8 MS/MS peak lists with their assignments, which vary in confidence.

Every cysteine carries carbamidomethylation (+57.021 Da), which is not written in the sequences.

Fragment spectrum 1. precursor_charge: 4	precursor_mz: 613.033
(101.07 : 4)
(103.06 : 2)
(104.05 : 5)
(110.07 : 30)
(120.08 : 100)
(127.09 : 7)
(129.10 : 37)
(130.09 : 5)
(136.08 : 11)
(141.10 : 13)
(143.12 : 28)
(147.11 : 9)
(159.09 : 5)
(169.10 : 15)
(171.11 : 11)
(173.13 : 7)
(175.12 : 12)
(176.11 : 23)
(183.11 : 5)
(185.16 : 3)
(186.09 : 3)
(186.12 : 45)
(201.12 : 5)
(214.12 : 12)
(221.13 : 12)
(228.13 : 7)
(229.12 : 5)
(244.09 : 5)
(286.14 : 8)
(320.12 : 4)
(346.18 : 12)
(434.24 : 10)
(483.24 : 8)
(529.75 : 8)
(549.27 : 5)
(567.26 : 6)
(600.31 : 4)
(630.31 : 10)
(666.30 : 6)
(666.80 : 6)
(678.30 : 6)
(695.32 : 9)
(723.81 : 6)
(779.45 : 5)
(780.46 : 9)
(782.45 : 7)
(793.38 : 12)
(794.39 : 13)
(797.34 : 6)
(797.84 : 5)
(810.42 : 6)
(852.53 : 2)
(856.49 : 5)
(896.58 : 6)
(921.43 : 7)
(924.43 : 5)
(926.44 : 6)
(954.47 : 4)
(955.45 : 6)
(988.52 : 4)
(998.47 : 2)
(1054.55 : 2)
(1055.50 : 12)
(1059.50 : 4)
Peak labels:
* 101.07 = imm(Q)
* 110.07 = imm(H)
* 120.08 = imm(F)
* 136.08 = imm(Y)
* 143.12 = internal-GL-CO
* 171.11 = internal-GL
* 175.12 = y1
* 186.12 = a2
* 201.12 = internal-LD-CO
* 214.12 = b2
* 228.13 = internal-LN
* 229.12 = internal-LD
* 244.09 = internal-NE
* 286.14 = internal-LDG
* 320.12 = internal-FDG
* 346.18 = y4
* 483.24 = y5
* 529.75 = y9 2+
* 630.31 = y6
* 666.30 = y12 2+
* 666.80 = y12 2+ isotope
* 723.81 = y13 2+
* 793.38 = y7
* 797.34 = y14 2+
* 921.43 = y8
Ranked matches:
* NVLDGLNEFDGTDHQYFHGGGR picked at isotope +1 95%
Modified residues: none; Molecular formula: C106H150N32O36; Explained intensity: 55%

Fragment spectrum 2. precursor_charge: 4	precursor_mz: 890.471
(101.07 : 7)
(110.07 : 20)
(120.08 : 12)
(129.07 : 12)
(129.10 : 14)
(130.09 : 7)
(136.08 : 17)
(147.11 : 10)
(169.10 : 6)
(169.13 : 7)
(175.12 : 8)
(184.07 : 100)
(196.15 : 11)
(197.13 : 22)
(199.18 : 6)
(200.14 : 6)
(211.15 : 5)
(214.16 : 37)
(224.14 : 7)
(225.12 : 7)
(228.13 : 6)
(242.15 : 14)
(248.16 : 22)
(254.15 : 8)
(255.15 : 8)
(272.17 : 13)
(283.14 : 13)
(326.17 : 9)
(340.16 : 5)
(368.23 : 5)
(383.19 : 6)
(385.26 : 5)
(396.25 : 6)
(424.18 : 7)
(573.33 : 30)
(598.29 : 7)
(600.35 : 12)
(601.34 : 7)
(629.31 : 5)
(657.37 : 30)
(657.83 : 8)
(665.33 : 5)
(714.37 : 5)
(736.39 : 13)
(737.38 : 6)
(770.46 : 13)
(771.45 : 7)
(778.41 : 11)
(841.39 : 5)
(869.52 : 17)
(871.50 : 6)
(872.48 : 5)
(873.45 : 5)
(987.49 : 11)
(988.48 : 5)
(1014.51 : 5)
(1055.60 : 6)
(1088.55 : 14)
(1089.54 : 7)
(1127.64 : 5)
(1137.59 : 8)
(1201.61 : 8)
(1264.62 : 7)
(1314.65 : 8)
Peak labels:
* 101.07 = a1
* 110.07 = imm(H)
* 129.10 = y1-H2O
* 130.09 = y1-NH3
* 136.08 = imm(Y)
* 147.11 = y1
* 214.16 = a2
* 224.14 = b2-H2O
* 225.12 = b2-NH3
* 242.15 = b2
* 248.16 = y2
* 283.14 = internal-PAN
* 326.17 = b3-NH3
* 340.16 = internal-GPAN
* 383.19 = b4-NH3
* 573.33 = y5
* 665.33 = b7-NH3
* 736.39 = y6
* 778.41 = b8-NH3
* 873.45 = y7
* 987.49 = y9
* 1088.55 = y10
* 1137.59 = b33 3+
Ranked matches:
* QITGPANIILEDAVHLAASEQALLTGGHYPLDTK picked at isotope +2 60%
* QITGPAN(+0.98)IILEDAVHLAASEQALLTGGHYPLDTK picked at isotope +1 20%
* QITGPANIILEDAVHLAASEQ(+0.98)ALLTGGHYPLDTK picked at isotope +1 5%

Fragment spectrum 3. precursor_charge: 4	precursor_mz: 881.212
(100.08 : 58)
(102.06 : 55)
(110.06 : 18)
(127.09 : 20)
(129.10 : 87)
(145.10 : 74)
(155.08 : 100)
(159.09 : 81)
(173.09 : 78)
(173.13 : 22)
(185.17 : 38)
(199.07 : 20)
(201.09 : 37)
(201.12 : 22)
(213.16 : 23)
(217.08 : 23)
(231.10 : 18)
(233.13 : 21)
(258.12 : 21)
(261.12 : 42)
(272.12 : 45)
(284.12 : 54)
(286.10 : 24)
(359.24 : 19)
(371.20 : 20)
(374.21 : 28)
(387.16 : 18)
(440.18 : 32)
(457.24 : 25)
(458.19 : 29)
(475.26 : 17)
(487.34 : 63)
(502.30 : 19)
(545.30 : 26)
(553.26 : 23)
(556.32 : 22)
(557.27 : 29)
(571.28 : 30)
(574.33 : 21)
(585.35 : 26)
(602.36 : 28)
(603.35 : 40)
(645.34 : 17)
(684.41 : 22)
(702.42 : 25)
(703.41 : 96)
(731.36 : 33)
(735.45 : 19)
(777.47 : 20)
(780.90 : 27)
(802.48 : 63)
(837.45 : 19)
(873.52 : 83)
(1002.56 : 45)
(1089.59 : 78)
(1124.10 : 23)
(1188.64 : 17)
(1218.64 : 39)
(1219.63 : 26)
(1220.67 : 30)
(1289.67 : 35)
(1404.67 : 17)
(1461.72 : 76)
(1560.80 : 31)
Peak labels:
* 102.06 = imm(E)
* 129.10 = y1-H2O
* 145.10 = a2
* 155.08 = b2-H2O
* 159.09 = imm(W)
* 173.09 = b2
* 173.13 = internal-SI-CO
* 185.17 = internal-VI-CO
* 199.07 = internal-ES-H2O
* 201.09 = internal-AE
* 201.12 = internal-SI
* 213.16 = internal-VI
* 217.08 = internal-ES
* 231.10 = internal-TE
* 233.13 = internal-PY-CO
* 258.12 = internal-WA
* 261.12 = internal-PY
* 272.12 = internal-AEA
* 284.12 = b3-H2O
* 371.20 = internal-AEAV
* 374.21 = internal-PYL
* 458.19 = b5-H2O
* 475.26 = internal-PYLT
* 487.34 = y4
* 502.30 = internal-KPYL
* 545.30 = y10 2+
* 571.28 = b6-H2O
* 574.33 = internal-PYLTV
* 585.35 = y5-NH3
* 602.36 = y5
* 645.34 = y12 2+
* 703.41 = y6
* 731.36 = y14 2+
* 780.90 = y15 2+
* 802.48 = y7
* 837.45 = y16 2+
* 873.52 = y8
* 1002.56 = y9
* 1089.59 = y10
* 1124.10 = y21 2+
* 1218.64 = y11
* 1289.67 = y12
* 1461.72 = y14
* 1560.80 = y15
Ranked matches:
* ATESSIWAEAVKPYLTVIVGDAESEAVTDALRK picked at isotope +2 90%
Modified residues: none; Molecular formula: C156H251N39O53; Explained intensity: 79%

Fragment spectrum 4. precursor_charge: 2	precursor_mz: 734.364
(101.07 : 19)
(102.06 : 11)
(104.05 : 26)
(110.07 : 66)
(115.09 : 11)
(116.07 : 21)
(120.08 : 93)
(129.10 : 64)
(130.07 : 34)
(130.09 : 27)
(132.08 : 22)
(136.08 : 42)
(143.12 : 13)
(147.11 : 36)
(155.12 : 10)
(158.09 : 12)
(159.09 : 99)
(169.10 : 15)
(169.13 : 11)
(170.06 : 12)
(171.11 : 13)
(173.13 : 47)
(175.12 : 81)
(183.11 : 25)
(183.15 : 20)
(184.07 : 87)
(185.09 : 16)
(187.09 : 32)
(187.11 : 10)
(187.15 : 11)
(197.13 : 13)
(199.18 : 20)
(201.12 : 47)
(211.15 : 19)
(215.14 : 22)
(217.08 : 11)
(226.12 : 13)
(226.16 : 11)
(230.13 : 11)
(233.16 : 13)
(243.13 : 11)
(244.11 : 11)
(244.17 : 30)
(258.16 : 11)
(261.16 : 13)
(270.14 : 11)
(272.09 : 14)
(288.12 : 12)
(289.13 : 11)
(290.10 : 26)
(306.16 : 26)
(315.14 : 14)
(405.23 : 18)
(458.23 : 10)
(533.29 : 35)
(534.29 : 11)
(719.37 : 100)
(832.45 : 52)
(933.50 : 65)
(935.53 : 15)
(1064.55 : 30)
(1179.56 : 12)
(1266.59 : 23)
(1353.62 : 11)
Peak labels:
* 101.07 = imm(Q)
* 104.05 = imm(M)
* 158.09 = y1-NH3
* 159.09 = imm(W)
* 173.13 = a2
* 175.12 = y1
* 183.11 = b2-H2O
* 187.15 = internal-TL-CO
* 197.13 = internal-TL-H2O
* 201.12 = b2
* 215.14 = internal-TL
* 270.14 = b3-H2O
* 272.09 = internal-SSD-H2O
* 289.13 = y2-NH3
* 290.10 = internal-SSD
* 306.16 = y2
* 315.14 = internal-WQ
* 405.23 = y3
* 533.29 = y4
* 719.37 = y5
* 832.45 = y6
* 933.50 = y7
* 1064.55 = y8
* 1179.56 = y9
* 1266.59 = y10
* 1353.62 = y11
Ranked matches:
* LSSDMTLWQVMR picked at isotope +1 99%
Modified residues: none; Molecular formula: C63H103N17O19S2; Explained intensity: 49%

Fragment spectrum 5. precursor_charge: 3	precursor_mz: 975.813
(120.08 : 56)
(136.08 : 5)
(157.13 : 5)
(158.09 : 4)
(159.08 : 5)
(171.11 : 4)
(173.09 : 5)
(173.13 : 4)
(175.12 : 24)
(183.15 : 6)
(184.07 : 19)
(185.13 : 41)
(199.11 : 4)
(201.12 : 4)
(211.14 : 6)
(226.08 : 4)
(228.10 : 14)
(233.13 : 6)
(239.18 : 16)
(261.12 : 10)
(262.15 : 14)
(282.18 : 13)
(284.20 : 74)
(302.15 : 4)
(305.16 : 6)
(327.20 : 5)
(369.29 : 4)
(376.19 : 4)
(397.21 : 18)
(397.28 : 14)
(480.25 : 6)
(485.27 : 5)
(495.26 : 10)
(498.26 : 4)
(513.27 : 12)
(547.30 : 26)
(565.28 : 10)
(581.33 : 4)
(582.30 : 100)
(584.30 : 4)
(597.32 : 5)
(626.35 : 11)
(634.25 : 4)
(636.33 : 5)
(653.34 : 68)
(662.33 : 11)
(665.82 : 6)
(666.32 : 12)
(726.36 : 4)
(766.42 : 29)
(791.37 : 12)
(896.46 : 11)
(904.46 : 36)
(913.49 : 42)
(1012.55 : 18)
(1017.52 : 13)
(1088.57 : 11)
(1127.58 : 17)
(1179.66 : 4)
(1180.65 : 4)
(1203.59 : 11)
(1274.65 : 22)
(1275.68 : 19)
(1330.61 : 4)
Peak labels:
* 120.08 = imm(F)
* 158.09 = y1-NH3
* 159.08 = b2
* 175.12 = y1
* 262.15 = y2
* 284.20 = internal-VIA
* 495.26 = b6-H2O
* 513.27 = b6
* 547.30 = y4
* 626.35 = b7
* 662.33 = y5
* 766.42 = b9-H2O
* 791.37 = y6
* 904.46 = y7
* 1017.52 = y8
* 1088.57 = y9
* 1203.59 = y10
* 1274.65 = y11
* 1330.61 = b14
Ranked matches:
* TGPTGVIASTMENAFATADAIIEDWVSR picked at isotope +2 95%
Modified residues: none; Molecular formula: C127H199N33O44S; Explained intensity: 40%

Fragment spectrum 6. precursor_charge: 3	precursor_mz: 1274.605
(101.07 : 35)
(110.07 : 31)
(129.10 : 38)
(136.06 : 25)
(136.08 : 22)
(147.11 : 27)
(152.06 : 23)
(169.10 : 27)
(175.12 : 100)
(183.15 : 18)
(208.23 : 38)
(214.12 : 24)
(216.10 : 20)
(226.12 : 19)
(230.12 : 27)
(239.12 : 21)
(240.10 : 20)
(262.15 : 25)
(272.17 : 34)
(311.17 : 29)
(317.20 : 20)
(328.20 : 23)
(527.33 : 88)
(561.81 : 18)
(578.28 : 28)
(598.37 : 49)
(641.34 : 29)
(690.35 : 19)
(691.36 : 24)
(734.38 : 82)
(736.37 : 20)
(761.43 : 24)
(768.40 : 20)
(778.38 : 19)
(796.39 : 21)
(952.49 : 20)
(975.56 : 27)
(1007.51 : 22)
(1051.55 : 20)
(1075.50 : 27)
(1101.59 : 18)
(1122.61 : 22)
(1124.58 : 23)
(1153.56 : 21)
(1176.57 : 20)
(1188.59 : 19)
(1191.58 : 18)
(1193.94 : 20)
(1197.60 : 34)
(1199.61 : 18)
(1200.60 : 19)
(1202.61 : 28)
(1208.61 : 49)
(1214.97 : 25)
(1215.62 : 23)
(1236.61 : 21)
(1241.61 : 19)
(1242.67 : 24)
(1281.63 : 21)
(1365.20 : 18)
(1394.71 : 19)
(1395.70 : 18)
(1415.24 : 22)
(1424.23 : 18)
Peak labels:
* 101.07 = imm(Q)
* 110.07 = imm(H)
* 136.08 = imm(Y)
* 175.12 = y1
* 311.17 = b3-H2O
* 317.20 = y3
* 527.33 = y5
* 598.37 = y6
* 761.43 = y7
* 768.40 = a7
* 778.38 = b7-H2O
* 796.39 = b7
* 975.56 = y9
* 1007.51 = b9-H2O
* 1153.56 = b10
* 1191.58 = b21-H3PO4 2+
* 1242.67 = y12-H3PO4
* 1281.63 = b11
* 1394.71 = b12
Ranked matches:
* LSQQTTHTQQQIQAQGQSYS(+79.97)RPTS(+79.97)TLYAPIAAR picked at isotope +2 25%
* LSQQTTHTQQQIQAQGQS(+79.97)YSRPTS(+79.97)TLYAPIAAR picked at isotope +2 20%
* LSQQTTHTQQQIQAQGQSYSRPT(+79.97)S(+79.97)TLYAPIAAR picked at isotope +2 10%
* LSQQTTHTQQQIQAQGQS(+79.97)YS(+79.97)RPTSTLYAPIAAR picked at isotope +2 5%
* anything else 40%

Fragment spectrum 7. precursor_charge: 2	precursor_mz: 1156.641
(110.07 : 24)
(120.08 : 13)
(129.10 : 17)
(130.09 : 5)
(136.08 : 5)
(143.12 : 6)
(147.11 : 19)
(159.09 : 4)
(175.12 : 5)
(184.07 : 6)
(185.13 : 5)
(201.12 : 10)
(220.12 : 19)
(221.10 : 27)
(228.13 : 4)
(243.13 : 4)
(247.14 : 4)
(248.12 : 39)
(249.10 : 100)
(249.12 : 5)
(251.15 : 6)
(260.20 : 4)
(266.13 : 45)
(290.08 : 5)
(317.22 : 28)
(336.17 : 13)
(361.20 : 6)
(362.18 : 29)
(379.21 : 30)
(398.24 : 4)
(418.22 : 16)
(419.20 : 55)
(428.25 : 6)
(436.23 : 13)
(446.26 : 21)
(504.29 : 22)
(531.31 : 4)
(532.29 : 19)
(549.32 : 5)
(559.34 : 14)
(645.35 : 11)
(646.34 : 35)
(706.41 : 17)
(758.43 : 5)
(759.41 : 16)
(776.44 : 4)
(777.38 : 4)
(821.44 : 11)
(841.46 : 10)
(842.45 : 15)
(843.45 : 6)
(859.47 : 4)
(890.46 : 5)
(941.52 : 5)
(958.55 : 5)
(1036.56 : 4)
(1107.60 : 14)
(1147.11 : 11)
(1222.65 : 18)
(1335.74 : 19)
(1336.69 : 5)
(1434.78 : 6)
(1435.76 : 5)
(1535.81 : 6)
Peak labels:
* 110.07 = imm(H)
* 120.08 = imm(F)
* 129.10 = y1-H2O
* 130.09 = y1-NH3
* 147.11 = y1
* 201.12 = internal-TV
* 228.13 = internal-IN
* 243.13 = internal-LE
* 248.12 = b2-H2O
* 249.10 = b2-NH3
* 251.15 = internal-HL
* 260.20 = y2
* 266.13 = b2
* 317.22 = y3
* 361.20 = b3-H2O
* 362.18 = b3-NH3
* 379.21 = b3
* 398.24 = internal-LGIN
* 418.22 = b4-H2O
* 419.20 = b4-NH3
* 428.25 = y4-H2O
* 436.23 = b4
* 446.26 = y4
* 531.31 = b5-H2O
* 532.29 = b5-NH3
* 549.32 = b5
* 559.34 = y5
* 645.35 = b6-H2O
* 646.34 = b6-NH3
* 706.41 = y6
* 758.43 = b7-H2O
* 759.41 = b7-NH3
* 776.44 = b7
* 821.44 = y7
* 859.47 = b8-H2O
* 958.55 = b9-H2O
* 1036.56 = y9
* 1107.60 = y10
* 1222.65 = y11
* 1335.74 = y12
* 1434.78 = y13
* 1535.81 = y14
Ranked matches:
* QHLGINLTVIDASKDFLEGLK picked at isotope +1 99%
Modified residues: none; Molecular formula: C104H171N27O32; Explained intensity: 79%

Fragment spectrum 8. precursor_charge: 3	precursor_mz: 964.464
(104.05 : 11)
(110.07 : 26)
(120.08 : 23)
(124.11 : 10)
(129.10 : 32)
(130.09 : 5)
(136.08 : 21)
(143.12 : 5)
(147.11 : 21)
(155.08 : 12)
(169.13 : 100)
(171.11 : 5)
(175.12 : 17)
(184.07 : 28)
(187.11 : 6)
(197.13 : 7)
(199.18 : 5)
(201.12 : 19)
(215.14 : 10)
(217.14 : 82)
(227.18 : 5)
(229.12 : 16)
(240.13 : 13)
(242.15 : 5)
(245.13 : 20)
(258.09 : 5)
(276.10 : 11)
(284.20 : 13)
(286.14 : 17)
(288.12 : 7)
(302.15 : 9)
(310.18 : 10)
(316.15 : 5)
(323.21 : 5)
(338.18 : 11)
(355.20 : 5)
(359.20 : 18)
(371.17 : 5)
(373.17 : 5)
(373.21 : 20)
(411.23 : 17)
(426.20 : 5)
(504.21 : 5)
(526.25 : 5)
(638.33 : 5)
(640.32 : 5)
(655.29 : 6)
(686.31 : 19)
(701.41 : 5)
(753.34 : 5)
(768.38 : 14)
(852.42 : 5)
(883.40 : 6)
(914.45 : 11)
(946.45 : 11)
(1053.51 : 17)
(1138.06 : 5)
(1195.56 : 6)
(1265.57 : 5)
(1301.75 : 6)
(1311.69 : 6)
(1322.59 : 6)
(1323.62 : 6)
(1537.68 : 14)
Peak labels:
* 104.05 = imm(M)
* 110.07 = imm(H)
* 129.10 = y1-H2O
* 130.09 = y1-NH3
* 136.08 = imm(Y)
* 147.11 = y1
* 217.14 = a2
* 245.13 = b2
* 258.09 = internal-MGS-H2O
* 276.10 = internal-MGS
* 286.14 = internal-DGI
* 288.12 = internal-TAD
* 302.15 = b3
* 310.18 = y2
* 316.15 = internal-SLD
* 371.17 = b4-H2O
* 411.23 = y3
* 526.25 = y4
* 655.29 = y5
* 768.38 = y6
* 852.42 = b18-H2O 2+
* 883.40 = y7
* 1053.51 = y9
* 1265.57 = y11
* 1322.59 = y12
* 1537.68 = y15
Ranked matches:
* IMGSLDVTADLVHSGAGPDGIDLEDTYK picked at isotope +2 90%
Modified residues: none; Molecular formula: C124H197N31O46S; Explained intensity: 45%

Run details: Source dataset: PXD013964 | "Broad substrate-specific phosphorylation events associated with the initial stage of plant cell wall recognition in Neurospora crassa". In terms of species, the sample is from Neurospora crassa. Proteins were subjected to digestion with trypsin. The instrument in this experiment was Q Exactive.